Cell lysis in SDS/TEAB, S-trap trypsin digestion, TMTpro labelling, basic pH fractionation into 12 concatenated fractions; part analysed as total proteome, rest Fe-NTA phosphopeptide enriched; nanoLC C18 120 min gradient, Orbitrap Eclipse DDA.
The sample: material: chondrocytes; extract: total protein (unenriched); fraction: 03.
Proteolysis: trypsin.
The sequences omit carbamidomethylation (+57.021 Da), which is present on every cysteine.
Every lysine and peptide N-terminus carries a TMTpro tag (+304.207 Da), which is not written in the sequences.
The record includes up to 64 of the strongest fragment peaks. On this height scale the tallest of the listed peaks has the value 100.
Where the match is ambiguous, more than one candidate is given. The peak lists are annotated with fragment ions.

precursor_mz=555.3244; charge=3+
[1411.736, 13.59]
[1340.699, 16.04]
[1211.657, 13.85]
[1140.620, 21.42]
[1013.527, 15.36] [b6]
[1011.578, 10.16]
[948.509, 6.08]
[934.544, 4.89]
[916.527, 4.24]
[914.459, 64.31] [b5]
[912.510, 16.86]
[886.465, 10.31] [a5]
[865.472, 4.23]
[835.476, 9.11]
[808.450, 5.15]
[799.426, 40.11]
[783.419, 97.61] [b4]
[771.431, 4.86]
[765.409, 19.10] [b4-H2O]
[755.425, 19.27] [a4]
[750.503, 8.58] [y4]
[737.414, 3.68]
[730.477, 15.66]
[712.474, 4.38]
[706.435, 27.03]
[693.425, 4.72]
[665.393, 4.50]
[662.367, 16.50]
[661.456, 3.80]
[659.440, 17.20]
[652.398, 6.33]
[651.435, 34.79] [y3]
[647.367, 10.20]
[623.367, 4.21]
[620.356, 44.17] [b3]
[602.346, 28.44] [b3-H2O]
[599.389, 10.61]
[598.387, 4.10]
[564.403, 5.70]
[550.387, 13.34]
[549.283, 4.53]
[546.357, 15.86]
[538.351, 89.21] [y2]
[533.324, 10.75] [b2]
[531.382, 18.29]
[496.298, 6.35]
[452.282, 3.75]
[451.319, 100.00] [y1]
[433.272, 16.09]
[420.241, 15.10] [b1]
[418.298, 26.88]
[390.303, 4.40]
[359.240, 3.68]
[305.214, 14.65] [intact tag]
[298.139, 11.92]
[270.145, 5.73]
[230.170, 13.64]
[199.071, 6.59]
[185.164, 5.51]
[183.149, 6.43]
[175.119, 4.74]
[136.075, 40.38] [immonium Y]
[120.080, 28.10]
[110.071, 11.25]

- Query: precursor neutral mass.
  1662.951 Da, where the mass equals 3 times (m/z − 1.00728).

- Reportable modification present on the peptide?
  None to report.

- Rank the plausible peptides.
  * DLSYMVISK [99%]
Probable second peptide in the scan: LLQAVEPIHLAR, charge 3, m/z 555.34; its peaks: 175.119 [y1], 359.240 [y3], 496.298 [y4], 531.382 [b2], 659.440 [b3], 706.435 [y6], 730.477 [b4], 835.476 [y7], 934.544 [y8]